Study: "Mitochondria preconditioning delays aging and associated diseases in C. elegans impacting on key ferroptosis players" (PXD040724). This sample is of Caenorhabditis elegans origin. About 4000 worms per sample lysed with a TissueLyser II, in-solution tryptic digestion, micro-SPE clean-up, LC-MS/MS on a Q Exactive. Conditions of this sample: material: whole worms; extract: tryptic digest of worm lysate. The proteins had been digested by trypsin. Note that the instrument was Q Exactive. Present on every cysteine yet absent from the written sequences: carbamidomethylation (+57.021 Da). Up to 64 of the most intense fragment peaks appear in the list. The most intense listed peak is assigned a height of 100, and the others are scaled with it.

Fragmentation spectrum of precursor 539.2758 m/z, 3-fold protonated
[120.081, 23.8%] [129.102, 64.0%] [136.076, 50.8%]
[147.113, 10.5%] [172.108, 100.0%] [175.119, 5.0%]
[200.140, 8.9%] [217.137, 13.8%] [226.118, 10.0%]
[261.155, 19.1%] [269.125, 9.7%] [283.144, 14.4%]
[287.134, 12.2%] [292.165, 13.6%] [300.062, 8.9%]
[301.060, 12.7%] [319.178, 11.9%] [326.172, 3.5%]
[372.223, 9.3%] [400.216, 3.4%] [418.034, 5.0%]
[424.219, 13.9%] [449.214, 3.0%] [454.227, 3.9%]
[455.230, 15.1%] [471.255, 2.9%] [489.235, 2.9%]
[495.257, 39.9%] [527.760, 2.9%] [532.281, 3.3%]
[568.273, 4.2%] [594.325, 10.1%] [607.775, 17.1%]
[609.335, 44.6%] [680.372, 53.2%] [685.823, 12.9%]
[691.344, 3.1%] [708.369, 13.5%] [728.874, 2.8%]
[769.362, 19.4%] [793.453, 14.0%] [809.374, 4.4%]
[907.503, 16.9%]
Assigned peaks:
m/z 147.113: y1 +K
m/z 261.155: y2 +N
m/z 424.219: y3 +Y
m/z 495.257: y4 +A
m/z 594.325: y5 +V
m/z 708.369: y6 +N
m/z 292.165: b2 +YK
m/z 455.230: b3 +Y
m/z 129.102: y1-18
m/z 691.344: y6-17
m/z 326.172: int(PLD)
m/z 454.227: int(PLDQ)
m/z 489.235: int(YPLD)
m/z 568.273: int(PLDQN)
m/z 136.076: imm Y
Proposed peptides:
1) YKYPLDQNVAYNK 99%
Precursor mass error: +0.8 ppm
Matched intensity: 38%
Bond coverage: 8 of 12
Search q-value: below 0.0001
Observed mass: 1614.806 Da
Residues the ladder does not order: Y1-K2, P4-Q7